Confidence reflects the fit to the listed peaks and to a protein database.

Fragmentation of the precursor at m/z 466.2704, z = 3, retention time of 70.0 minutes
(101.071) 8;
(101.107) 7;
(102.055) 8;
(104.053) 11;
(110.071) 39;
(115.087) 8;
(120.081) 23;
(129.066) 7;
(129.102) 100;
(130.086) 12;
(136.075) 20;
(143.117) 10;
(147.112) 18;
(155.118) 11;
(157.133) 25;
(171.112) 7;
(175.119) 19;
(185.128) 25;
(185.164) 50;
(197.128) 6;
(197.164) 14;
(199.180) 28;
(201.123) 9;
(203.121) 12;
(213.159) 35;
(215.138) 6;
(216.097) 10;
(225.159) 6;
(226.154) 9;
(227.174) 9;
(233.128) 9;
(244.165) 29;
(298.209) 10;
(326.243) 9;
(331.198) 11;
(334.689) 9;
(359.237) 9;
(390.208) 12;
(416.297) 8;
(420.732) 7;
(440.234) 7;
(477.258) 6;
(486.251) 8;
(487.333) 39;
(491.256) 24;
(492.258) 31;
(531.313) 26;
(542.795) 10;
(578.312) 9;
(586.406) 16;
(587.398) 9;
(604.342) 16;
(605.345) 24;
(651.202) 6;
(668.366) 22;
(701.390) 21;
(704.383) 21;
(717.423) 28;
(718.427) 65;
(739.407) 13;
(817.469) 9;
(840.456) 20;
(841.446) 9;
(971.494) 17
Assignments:
y1 +K	147.112
y2 +P	244.165
y3 +S	331.198
y5 +SL	531.313
y6 +H	668.366
y6^2+	334.689
y7 +A	739.407
y8 +T	840.456
y8^2+	420.732
y9 +M	971.494
y9^2+	486.251
y10^2+ +L	542.795
y11^2+ +A	578.312
y1-H2O	129.102
y1-NH3	130.086
y2-H2O	226.154
b2-NH3	225.159
a1	101.107
int(LAL)	298.209
imm. M	104.053
imm. H	110.071
Best hit: KLALMTAHSLSPK (prob. 99%)
Modified residues: none
Mass error: -1.0 ppm
Bonds covered: 10 of 12
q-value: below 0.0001
Organism: Saccharomyces cerevisiae
Order not fixed by the main ion series: K1-L2, S9-L10

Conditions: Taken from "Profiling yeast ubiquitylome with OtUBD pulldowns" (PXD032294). The sample originates from Saccharomyces cerevisiae. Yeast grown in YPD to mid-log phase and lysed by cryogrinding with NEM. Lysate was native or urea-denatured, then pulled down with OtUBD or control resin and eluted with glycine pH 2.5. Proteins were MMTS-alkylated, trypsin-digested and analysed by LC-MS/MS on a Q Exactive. Recorded for this sample: material: whole cell lysate, affinity pulldown eluate; medium: YPD; time: mid-exponential phase. Enzymatic digestion was performed using trypsin. These spectra were measured on Q Exactive.